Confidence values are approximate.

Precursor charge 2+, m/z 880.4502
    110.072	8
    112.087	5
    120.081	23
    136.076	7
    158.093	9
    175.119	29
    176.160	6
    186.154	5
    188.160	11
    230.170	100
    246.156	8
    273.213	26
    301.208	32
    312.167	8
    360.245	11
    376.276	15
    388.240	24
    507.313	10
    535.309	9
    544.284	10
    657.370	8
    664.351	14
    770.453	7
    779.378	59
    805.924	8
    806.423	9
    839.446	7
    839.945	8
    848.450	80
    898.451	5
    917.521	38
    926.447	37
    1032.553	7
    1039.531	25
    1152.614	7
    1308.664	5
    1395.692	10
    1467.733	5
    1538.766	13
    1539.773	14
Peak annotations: 112.087: imm R-NH3, 120.081: imm F, 158.093: y1-NH3, 175.119: y1, 230.170: intact tag, 246.156: y2, 273.213: a1, 301.208: b1, 360.245: a2, 388.240: b2, 507.313: a3, 535.309: b3, 544.284: y5-CH4SO, 657.370: y6-CH4SO, 664.351: b4, 770.453: y7-CH4SO, 779.378: b5, 848.450: parent-CH4SO++, 898.451: a6, 917.521: y8-CH4SO, 926.447: b6, 1032.553: y9-CH4SO, 1039.531: b7, 1152.614: b8, 1308.664: y11-CH4SO, 1395.692: y12-CH4SO
Rank 1: (+229.16)-ASFEDFIISQM(+15.99)AR (very high, 99%)
Modified residues: a TMT 6/10/11-plex tag on the N-terminus and oxidation on M11; Molecular formula: C75[13C]4H123N18[15N]O24S; Mass error: +2.5 ppm; Share of listed intensity explained: 83%; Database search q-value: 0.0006; Protein: Mitochondrial ribonuclease P catalytic subunit (Prorp, Q8JZY4); Location: 135-147; Measured neutral mass: 1758.886 Da

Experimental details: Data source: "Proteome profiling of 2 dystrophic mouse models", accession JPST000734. Sample source (organism): Mus musculus. Conditions of this sample: strain: C57BL/6 background; material: tibialis anterior muscle; health: mixed: healthy and Duchenne muscular dystrophy models; multiplexed genotypes: wild type, mdx, mdx52 (3 mice each); fraction: IEF fraction 37. The digest was prepared with trypsin. MS/MS on Q Exactive, fragmentation by HCD.